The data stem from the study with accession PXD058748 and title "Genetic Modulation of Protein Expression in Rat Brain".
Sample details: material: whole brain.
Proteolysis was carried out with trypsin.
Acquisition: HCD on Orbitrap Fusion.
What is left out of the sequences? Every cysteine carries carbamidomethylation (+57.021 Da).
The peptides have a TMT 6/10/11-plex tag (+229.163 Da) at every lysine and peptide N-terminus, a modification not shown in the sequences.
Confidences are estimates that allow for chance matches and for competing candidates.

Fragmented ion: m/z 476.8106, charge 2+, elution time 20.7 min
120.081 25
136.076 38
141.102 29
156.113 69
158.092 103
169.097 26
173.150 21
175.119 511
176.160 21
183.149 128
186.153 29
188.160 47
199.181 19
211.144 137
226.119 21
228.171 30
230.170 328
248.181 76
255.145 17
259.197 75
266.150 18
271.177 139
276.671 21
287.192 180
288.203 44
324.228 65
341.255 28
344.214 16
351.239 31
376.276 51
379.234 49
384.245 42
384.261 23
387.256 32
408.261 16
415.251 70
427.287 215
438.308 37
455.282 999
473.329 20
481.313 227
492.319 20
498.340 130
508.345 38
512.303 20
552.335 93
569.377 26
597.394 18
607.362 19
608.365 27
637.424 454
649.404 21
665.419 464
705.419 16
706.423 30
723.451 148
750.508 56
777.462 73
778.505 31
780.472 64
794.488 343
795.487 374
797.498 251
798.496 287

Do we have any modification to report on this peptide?
No modification to report.

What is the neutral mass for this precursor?
951.607 Da, where the mass equals 2 times (m/z − 1.00728).

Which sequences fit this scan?
GPAPLIR
Certainty: 0.98

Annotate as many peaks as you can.
455.282 = b3, 175.119 = y1, 665.419 = b5, 637.424 = a5, 230.170 = whole tag, 481.313 = y4-NH3, 427.287 = a3, 287.192 = b1, 271.177 = y2-NH3, 211.144 = int. PL, 498.340 = y4, 183.149 = int. PL-CO, 158.092 = y1-NH3, 552.335 = b4, 259.197 = a1, 324.228 = int. PLI, 750.508 = a6, 379.234 = int. PAPL, 288.203 = y2, 384.245 = b2, 778.505 = b6, 141.102 = int. PA-CO, 169.097 = int. PA, 569.377 = y5, 384.261 = y3-NH3, 649.404 = y6-NH3, 492.319 = int. PAPLI, 266.150 = int. PAP

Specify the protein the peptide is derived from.
Disks large-associated protein 1 (Dlgap1, P97836), residues 938 to 944.

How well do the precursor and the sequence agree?
Error in ppm: -0.2 (calculated m/z 476.8107).

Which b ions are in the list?
b1, b2, b3, b4, b5 and b6.